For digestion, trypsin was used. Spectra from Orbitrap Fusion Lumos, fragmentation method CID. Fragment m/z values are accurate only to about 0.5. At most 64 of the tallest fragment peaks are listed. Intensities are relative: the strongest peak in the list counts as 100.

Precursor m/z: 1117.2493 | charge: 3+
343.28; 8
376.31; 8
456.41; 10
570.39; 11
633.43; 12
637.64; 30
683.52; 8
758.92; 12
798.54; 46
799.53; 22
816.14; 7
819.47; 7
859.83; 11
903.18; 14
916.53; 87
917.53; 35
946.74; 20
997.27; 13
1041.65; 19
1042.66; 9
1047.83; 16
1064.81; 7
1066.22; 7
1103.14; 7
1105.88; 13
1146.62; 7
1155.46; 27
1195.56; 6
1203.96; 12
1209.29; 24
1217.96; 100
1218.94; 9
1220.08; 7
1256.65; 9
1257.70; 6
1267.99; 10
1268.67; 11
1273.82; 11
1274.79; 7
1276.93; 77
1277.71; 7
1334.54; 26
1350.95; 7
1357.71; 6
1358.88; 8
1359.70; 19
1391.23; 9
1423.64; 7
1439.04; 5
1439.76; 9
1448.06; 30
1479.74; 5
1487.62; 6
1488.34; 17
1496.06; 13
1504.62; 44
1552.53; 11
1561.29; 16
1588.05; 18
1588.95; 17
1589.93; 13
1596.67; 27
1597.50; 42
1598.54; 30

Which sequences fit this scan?
[TMT6plex]-IINLDNESQTTSSSNNEK[TMT6plex]PGEQEK[TMT6plex]
Probability: 99%
Lower-ranked matches: n/a

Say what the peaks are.
* 1217.96 = b18++
* 916.53 = y6
* 1276.93 = y19++
* 798.54 = b5
* 1504.62 = y23++
* 1448.06 = y22++
* 637.64 = y7++
* 1155.46 = y17++
* 1334.54 = y20++
* 799.53 = b5 isotope
* 946.74 = y13++
* 1041.65 = b7
* 1047.83 = y15++
* 903.18 = y12++
* 997.27 = y14++
* 758.92 = y9++
* 633.43 = y3
* 570.39 = b3
* 1273.82 = y7
* 456.41 = b2
* 1042.66 = b7 isotope
* 1256.65 = b9
* 376.31 = y1
* 343.28 = b1
* 683.52 = b4
* 1274.79 = y7 isotope
* 819.47 = y5
* 1423.64 = b22++
* 816.14 = y10++
* 1257.70 = b9 isotope
* 1487.62 = b23++
* 1357.71 = b10

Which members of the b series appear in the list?
b1, b2, b3, b4, b5, b7, b9, b10, b18, b22 and b23.

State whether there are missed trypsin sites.
None present.

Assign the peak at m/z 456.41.
The peak at m/z 456.41 is b2: the first 2 residues (II), charge 1+.